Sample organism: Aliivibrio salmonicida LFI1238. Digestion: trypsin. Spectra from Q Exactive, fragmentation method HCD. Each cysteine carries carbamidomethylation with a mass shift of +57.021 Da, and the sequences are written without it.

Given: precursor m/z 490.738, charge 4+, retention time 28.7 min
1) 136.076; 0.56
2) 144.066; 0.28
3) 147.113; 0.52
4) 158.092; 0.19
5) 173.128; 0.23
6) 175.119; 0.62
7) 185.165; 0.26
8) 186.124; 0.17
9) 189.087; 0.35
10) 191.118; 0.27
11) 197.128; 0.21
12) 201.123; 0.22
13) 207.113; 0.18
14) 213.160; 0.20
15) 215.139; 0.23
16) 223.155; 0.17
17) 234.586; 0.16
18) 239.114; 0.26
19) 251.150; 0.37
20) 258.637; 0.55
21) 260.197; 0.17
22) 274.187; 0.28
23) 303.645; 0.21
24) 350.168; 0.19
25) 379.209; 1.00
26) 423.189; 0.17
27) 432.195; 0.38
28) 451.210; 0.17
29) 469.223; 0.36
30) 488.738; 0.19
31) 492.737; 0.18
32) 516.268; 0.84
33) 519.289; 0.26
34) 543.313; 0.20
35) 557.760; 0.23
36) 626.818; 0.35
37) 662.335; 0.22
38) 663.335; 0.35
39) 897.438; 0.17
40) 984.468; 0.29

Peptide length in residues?
Number of residues: 16.

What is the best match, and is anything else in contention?
HTMVHEQISSFFHGFR
ID confidence: confident, 99%

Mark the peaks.
* 379.209 = y3+
* 516.268 = y4+
* 175.119 = y1+
* 258.637 = y4++
* 432.195 = b7++
* 469.223 = b4+
* 663.335 = y5+
* 984.468 = y8+
* 239.114 = b2+
* 173.128 = int. IS-CO
* 201.123 = int. IS
* 303.645 = b5++
* 158.092 = y1-NH3+
* 488.738 = b8++
* 492.737 = y8++
* 897.438 = y7+
* 423.189 = b7-H2O++
* 451.210 = b4-H2O+

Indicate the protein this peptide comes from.
Citrate synthase (gltA, B6EHU9), residues 111 to 126.

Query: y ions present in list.
y1, y3, y4, y5, y7 and y8.

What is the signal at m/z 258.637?
The annotation at m/z 258.637 is y4++, which stands for the last 4 residues (HGFR), charge 2+.